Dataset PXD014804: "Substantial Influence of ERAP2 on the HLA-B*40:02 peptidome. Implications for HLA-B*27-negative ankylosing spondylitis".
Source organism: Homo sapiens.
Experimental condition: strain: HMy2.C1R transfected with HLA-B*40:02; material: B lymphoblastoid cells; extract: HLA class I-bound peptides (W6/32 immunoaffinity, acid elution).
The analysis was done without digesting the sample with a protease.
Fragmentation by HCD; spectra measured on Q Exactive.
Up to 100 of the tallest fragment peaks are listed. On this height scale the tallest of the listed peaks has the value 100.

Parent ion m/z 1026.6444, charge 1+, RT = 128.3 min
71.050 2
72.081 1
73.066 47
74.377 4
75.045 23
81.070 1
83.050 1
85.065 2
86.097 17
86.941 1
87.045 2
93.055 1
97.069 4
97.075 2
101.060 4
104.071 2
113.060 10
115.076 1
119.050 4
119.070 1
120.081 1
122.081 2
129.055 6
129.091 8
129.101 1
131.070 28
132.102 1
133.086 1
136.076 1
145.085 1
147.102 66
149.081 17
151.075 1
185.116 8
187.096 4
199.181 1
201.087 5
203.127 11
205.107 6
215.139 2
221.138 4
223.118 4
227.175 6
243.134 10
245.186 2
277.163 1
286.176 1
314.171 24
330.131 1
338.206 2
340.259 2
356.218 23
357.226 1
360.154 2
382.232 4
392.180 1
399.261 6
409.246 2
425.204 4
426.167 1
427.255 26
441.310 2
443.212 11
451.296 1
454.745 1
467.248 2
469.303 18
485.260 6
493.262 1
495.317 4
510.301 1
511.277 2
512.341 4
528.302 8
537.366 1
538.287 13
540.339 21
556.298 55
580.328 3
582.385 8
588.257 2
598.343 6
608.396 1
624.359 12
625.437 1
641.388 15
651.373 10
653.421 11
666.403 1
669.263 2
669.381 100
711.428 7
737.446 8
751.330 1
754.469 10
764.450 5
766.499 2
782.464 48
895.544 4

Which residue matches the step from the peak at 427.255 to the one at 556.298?
That is a gap of 129.043, so it matches glutamate (E) (residue mass 129.043).

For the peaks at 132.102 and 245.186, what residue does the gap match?
The gap amounts to 113.084; the matching residue is leucine or isoleucine (L/I) at residue mass 113.084.

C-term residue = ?
Leucine or isoleucine, written L/I.

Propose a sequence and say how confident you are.
AEIIELLIL (near certain, 99%)

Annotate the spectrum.
imm L/I 86.097; y1 132.102; b2 201.087; y2-18 227.175; y2 245.186; a3 286.176; b3 314.171; internal EII-18 338.206; y3-18 340.259; internal EII 356.218; a4 399.261; b4-18 409.246; b4 427.255; internal IIEL 469.303; internal EIIE 485.260; a5 528.302; b5-18 538.287; b5 556.298; y5-18 582.385; a6 641.388; b6-18 651.373; b6 669.381; a7 754.469; b7-18 764.450; b7 782.464; b8 895.544

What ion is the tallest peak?
Ion: b6. m/z: 669.381. Corresponds to the first 6 residues (AEIIEL), charge 1+.